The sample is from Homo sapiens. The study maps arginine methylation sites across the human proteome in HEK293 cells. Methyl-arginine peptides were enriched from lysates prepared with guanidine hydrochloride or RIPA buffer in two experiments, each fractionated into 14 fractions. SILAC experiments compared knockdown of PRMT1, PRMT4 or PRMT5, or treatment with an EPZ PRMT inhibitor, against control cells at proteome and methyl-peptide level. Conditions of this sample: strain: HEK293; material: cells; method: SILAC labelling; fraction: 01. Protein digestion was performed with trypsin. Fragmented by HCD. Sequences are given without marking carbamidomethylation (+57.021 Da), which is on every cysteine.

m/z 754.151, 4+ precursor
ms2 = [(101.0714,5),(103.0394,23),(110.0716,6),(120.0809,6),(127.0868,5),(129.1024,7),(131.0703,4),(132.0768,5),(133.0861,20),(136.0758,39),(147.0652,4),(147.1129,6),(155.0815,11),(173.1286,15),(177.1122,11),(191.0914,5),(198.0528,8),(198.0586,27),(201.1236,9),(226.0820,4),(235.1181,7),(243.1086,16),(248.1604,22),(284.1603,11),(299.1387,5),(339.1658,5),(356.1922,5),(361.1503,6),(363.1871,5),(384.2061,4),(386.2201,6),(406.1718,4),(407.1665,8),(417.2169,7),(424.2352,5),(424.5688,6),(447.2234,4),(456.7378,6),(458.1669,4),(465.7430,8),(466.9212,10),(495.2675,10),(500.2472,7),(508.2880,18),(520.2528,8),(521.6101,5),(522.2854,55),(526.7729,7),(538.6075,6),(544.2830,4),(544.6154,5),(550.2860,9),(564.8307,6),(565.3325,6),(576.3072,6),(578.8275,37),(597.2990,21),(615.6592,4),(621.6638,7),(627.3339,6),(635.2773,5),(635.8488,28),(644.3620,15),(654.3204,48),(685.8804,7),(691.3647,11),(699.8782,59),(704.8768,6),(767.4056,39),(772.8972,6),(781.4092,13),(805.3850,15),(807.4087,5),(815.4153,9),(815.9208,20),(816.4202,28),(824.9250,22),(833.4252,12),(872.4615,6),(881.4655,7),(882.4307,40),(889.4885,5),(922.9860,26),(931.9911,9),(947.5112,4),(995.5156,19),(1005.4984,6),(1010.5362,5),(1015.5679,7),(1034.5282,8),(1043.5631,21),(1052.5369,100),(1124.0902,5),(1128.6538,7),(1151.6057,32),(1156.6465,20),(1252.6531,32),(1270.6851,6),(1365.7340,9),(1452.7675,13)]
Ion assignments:
mz,ion
147.11,y1 +K
248.16,y2 +T
363.19,y3 +D
500.25,y4 +H
597.30,y5 +P
654.32,y6 +G
767.41,y7 +L
384.21,y7^2
882.43,y8 +D
995.52,y9 +L
1052.54,y10 +G
526.77,y10^2
1151.61,y11 +V
576.31,y11^2
1252.65,y12 +T
1365.73,y13 +L
1452.77,y14 +S
155.08,b2 +PG
339.17,b4 +PS
495.27,b5 +R
833.43,b9
417.22,b9^2
465.74,b10^2 +P
1043.56,b11 +L
522.29,b11^2
1156.65,b12 +I
578.83,b12^2
1270.69,b13 +N
635.85,b13^2
699.88,b14^2 +Q
781.41,b15^2 +Y
824.93,b16^2 +S
881.47,b17^2 +L
931.99,b18^2 +T
1124.09,b22^2
129.10,y1-H2O
1034.53,y10-H2O
815.42,b9-H2O
456.74,b10-H2O^2
627.33,b13-NH3^2
691.36,b14-NH3^2
772.90,b15-NH3^2
815.92,b16-H2O^2
816.42,b16-NH3^2
922.99,b18-H2O^2
127.09,a2
1015.57,a11
1128.65,a12
173.13,internal SL-CO
201.12,internal SL
235.12,internal PH
243.11,internal NQ
356.19,internal INQ
406.17,internal NQY
407.17,internal GPHD
101.07,Imm-Q
110.07,Imm-H
136.08,Imm-Y
Peptide: PGPSRPGPSPLINQYSLTVGLDLGPHDTK - 99%
Mods: none; Formula: C134H213N37O42; Calculated monoisotopic mass: 3012.5669 Da; Intensity explained: 75%; Residues the ladder does not order: P1-G2, P3-S4, P6-S9